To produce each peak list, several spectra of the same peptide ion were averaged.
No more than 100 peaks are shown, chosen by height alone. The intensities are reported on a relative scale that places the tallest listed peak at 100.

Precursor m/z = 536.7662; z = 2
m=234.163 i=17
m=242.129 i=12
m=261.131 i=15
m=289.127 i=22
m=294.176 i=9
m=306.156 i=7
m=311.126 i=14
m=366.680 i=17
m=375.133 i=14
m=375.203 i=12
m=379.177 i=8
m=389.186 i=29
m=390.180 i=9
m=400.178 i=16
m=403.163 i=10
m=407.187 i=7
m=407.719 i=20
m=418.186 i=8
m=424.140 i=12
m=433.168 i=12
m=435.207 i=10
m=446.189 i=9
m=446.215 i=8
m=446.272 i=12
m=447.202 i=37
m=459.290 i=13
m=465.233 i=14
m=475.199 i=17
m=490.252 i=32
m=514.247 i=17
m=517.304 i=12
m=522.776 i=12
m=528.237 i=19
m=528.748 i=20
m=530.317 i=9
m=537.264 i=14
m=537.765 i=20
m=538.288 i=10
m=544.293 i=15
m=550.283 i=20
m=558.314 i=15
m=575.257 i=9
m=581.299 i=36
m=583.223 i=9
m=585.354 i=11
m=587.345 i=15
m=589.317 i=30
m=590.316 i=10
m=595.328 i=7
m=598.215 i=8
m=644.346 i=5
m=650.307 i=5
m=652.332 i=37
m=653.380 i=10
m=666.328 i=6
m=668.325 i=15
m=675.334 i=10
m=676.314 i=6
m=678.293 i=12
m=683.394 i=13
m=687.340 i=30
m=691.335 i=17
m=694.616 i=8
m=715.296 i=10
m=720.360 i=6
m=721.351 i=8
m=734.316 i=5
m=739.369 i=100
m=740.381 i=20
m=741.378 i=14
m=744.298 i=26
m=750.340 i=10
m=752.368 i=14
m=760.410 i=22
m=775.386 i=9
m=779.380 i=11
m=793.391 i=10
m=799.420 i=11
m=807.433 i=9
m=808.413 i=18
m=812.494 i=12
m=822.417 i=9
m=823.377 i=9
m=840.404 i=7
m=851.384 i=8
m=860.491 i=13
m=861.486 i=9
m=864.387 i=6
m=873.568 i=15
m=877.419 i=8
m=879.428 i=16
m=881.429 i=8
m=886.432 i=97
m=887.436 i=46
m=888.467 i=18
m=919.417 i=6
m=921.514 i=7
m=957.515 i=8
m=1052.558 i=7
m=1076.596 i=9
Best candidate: WFSAWTFK (very strong, 99%)
Chemical formula: C56H69N11O11; Theoretical neutral mass: 1071.5178 Da; Residues whose order the peaks leave open: F7-K8
Identified fragments:
| m/z | ion |
|---|---|
| 739.369 | y6 |
| 886.432 | y7 |
| 887.436 | y7 13C |
| 652.332 | y5 |
| 581.299 | y4 |
| 740.381 | y6 13C |
| 741.378 | y6 13C2 |
| 678.293 | b5 |
| 435.207 | y7-NH3^2+ |
| 294.176 | y2 |
| 721.351 | y6-H2O |
| 306.156 | a2 |
| 650.307 | a5 |

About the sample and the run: The sample was taken from Zea mays. Ions fragmented via CID.